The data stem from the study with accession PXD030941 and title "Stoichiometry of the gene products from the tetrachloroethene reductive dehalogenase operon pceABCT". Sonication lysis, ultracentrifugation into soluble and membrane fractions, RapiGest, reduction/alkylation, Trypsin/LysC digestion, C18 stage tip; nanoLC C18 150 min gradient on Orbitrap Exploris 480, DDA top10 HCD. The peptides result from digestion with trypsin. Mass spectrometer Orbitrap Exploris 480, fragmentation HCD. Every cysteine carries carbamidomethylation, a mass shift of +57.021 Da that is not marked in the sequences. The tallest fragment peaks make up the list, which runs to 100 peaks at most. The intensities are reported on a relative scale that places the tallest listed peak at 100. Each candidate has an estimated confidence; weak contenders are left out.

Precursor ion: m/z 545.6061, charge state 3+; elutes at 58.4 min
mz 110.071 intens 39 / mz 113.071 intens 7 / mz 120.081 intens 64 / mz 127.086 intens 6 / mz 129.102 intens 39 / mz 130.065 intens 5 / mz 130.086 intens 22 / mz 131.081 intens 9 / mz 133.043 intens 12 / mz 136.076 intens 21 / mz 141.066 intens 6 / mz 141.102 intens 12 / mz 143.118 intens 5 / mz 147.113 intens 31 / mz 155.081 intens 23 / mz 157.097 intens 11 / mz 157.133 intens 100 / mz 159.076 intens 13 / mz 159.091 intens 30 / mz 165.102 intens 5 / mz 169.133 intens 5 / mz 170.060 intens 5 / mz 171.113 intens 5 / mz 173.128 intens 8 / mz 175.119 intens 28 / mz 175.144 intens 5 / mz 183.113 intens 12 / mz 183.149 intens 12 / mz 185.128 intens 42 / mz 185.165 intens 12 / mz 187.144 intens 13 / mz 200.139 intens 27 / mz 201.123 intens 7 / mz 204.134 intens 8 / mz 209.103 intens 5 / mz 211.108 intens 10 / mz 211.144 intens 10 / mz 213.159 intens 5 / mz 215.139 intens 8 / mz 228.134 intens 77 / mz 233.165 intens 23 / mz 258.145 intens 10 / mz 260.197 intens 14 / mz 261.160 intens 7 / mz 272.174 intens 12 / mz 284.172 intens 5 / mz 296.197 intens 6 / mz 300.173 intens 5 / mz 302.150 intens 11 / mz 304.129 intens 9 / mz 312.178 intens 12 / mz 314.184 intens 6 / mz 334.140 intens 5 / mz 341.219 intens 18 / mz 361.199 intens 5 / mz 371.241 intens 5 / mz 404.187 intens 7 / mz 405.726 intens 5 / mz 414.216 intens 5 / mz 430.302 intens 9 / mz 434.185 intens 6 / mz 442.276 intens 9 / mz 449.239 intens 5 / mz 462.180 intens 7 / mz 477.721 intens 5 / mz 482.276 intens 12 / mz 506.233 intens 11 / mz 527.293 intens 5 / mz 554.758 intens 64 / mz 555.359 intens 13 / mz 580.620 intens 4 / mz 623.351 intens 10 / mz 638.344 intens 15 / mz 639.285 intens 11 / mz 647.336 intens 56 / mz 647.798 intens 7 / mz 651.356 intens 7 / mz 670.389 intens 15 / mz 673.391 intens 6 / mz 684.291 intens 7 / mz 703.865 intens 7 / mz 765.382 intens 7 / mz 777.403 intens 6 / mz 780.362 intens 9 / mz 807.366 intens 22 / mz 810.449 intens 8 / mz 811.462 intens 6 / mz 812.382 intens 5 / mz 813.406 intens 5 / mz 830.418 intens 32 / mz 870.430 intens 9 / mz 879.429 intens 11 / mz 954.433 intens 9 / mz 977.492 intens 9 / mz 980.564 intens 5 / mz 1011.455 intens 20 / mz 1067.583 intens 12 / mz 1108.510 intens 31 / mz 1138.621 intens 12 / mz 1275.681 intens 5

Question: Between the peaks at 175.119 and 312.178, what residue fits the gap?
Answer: The residue matching the gap of 137.059 is histidine (H), residue mass 137.059.

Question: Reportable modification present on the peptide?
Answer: No, there is none to report.

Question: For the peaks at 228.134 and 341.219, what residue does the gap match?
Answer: The spacing of 113.085 matches leucine or isoleucine (L/I), whose residue mass is 113.084.

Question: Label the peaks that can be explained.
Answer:
y1 175.119
y2 312.178
y3 449.239
y5 647.336
y6 807.366
y6^2 404.187
y7 954.433
y7^2 477.721
y8 1011.455
y8^2 506.233
y9 1108.510
y9^2 554.758
y10^2 647.798
b2 228.134
b3 341.219
b4 527.293
y10-NH3^2 639.285
b2-NH3 211.108
a2 200.139
internal PGF 302.150
internal NLW 414.216
internal PGFC 462.180
imm. H 110.071
imm. F 120.081
imm. C(cam) 133.043
imm. W 159.091

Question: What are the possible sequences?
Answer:
1. INLWPGFCPTHHR 0.99
Probable co-eluting peptide: IFCDLAVPR, charge 2, m/z 545.79; its peaks: b2 261.160, y3 371.241, y4 442.276, y5 555.359, y6 670.389, y7 830.418, y8 977.492